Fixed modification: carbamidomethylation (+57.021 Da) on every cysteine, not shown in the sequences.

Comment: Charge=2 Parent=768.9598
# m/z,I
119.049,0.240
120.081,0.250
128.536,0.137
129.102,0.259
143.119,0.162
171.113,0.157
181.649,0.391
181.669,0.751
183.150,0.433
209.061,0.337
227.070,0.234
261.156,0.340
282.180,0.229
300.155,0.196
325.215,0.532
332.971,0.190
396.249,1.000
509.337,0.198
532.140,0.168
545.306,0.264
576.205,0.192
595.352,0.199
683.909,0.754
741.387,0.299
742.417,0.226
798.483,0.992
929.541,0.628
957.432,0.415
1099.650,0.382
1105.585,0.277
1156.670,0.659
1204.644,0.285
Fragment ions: a2 = 143.12; b2 = 171.11; int APL = 282.18; int DIA = 300.16; y5 = 545.31; y14²⁺ = 683.91; y9 = 929.54; y11 = 1099.65; y12 = 1156.67
Candidates, best first:
1. VAPLGGISALLDIAAR (90%)
Modifications: none
Elemental formula: C69H121N19O20
Precursor mass error: +1.0 ppm
Explained intensity: 29%
Cleavages seen: 5 of 15
Protein: o-succinylbenzoate synthase (menC, P9WJP3)
Position in protein: 213-228
Taxon: Mycobacterium tuberculosis
Observed mass: 1535.905 Da
Order not fixed by the main ion series: V1-A2, P3-L4, G6-I7, S8-L11, D12-R16

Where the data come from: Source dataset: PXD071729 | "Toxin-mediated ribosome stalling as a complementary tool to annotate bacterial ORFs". In terms of species, the sample is from Mycobacterium tuberculosis H37Rv. The protease used was trypsin. The measurements were made on Orbitrap Eclipse.